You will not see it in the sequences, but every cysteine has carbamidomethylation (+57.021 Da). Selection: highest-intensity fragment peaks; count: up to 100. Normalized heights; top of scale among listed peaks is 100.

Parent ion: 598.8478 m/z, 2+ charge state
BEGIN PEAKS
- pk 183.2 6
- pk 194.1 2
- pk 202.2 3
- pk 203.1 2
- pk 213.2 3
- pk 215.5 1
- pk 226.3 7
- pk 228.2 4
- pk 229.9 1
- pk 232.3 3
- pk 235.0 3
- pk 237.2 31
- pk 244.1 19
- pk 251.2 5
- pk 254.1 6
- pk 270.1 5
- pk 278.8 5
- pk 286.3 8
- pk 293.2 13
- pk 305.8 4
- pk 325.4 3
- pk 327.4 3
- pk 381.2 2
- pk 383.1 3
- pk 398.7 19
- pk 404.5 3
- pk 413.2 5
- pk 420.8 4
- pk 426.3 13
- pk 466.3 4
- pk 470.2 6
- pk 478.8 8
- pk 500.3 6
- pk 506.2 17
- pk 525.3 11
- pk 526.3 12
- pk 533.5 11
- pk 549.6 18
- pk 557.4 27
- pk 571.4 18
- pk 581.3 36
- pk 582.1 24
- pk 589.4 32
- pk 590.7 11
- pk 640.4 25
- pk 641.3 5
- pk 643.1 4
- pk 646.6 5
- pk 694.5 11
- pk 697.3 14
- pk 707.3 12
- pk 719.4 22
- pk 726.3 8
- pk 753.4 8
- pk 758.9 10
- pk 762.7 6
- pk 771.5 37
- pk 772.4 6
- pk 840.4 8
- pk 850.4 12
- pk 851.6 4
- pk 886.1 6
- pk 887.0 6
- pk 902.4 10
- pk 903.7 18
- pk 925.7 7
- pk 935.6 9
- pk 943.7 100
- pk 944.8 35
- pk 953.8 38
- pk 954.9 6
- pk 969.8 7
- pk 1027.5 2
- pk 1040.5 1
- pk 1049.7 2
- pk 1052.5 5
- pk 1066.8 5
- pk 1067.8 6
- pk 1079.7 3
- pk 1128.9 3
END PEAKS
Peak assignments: nothing assigned
Matches: none found
Observed mass: 1195.681 Da

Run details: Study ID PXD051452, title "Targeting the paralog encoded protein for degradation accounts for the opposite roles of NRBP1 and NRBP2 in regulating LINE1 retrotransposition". This sample is of Homo sapiens origin. Conditions of this sample: strain: MCF-7; material: cells; extract: immunoprecipitate, in-gel trypsin digest. The digesting enzyme was trypsin. Fragment tolerance: 0.5 m/z.